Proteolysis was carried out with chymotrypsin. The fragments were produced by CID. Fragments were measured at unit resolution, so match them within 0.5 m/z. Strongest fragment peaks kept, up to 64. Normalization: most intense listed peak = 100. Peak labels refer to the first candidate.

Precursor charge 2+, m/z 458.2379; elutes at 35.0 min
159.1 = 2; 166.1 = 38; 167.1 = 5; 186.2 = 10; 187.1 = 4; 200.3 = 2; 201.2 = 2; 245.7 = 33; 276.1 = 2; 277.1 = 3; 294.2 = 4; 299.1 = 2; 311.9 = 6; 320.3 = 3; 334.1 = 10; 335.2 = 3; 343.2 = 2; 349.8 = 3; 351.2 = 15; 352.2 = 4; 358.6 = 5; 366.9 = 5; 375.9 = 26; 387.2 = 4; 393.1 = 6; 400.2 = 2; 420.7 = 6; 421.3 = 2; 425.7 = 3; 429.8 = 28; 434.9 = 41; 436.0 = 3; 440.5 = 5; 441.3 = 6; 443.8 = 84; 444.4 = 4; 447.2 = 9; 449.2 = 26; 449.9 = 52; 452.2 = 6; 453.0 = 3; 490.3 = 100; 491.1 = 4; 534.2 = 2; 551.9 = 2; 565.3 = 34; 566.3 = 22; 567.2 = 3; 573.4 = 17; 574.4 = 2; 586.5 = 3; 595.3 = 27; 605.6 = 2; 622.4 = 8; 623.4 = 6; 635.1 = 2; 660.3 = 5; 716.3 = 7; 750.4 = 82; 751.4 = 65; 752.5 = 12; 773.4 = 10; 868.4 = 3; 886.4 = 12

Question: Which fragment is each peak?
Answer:
- y1 +F, 166.1
- y5, 565.3
- b5, 452.2
- b8 +LGQ, 750.4
- b8^2+, 375.9
- y3-NH3, 334.1
- y4-NH3, 447.2
- y3 or b4, 351.2
- y6 or b7, 622.4
- parent-H2O^2+, 449.2
- b5 13C, 453.0

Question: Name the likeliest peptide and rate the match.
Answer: HVGGTLGQF
Posterior probability: 0.99
Could also be: nothing close

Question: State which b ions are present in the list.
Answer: b5 and b8.